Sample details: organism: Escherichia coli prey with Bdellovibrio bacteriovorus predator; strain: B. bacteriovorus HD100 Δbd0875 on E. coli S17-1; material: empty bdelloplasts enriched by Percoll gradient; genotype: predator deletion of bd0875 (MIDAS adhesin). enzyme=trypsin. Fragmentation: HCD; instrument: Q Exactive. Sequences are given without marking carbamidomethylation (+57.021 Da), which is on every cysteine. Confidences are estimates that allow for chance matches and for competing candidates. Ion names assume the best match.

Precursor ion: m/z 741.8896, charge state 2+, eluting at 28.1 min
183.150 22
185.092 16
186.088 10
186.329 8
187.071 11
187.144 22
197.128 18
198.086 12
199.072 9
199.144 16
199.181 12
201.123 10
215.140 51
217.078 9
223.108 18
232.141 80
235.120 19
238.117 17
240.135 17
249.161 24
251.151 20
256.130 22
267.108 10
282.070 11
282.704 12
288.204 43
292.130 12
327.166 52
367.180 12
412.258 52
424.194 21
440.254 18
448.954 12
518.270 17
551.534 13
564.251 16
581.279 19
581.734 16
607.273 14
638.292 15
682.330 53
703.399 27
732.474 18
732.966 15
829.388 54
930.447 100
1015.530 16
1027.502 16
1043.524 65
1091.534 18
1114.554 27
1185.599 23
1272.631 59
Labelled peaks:
232.141  y2
581.279  y5
682.330  y6
829.388  y7
930.447  y8
1043.524  y9
1114.554  y10
1185.599  y11
1272.631  y12
440.254  b5
564.251  y5-NH3
183.150  a2
412.258  a5
185.092  internal-PS
187.144  internal-LT-CO
197.128  internal-LT-H2O
215.140  internal-LT
235.120  internal-PH
238.117  internal-PSA-H2O
256.130  internal-PSA
327.166  internal-PSAA
Leading candidate: LPSAALTFTPHDGR (confident)
Mods: none
Matched intensity: 62%
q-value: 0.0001
Stretches of unproven order: L1-P2, P10-D12, G13-R14